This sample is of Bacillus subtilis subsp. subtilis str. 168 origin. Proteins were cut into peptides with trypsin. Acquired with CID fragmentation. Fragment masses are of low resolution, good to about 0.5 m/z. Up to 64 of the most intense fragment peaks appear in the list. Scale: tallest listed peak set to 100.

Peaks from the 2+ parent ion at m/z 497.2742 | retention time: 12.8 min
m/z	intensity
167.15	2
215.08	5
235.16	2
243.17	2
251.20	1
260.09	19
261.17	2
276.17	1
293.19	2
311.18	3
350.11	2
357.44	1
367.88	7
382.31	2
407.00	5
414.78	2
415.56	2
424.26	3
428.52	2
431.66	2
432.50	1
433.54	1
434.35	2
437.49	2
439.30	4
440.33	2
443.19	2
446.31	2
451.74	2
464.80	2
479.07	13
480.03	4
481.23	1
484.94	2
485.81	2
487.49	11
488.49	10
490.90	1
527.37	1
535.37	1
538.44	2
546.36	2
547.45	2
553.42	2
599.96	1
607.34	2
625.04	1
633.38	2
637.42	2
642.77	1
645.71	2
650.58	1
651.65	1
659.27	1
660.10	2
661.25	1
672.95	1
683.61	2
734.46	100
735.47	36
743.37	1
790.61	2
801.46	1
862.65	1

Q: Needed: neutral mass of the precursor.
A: (m/z − 1.00728) × 2 = 992.534 Da.

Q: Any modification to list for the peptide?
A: No, none.

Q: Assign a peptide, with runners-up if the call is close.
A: MKPVVKEY (confidence 0.99)

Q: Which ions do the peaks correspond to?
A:
243.17 → b2-NH3
260.09 → b2
293.19 → y2-H2O
311.18 → y2
367.88 → y6(2+)
637.42 → y5
734.46 → y6
735.47 → y6 isotope

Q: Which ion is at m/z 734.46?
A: The identity of the m/z 734.46 peak is y6: the last 6 residues (PVVKEY), charge 1+.

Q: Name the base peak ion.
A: The peak at m/z 734.46 is y6: the last 6 residues (PVVKEY), charge 1+.

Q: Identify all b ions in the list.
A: b2.

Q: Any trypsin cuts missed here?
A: 1 found, after K6.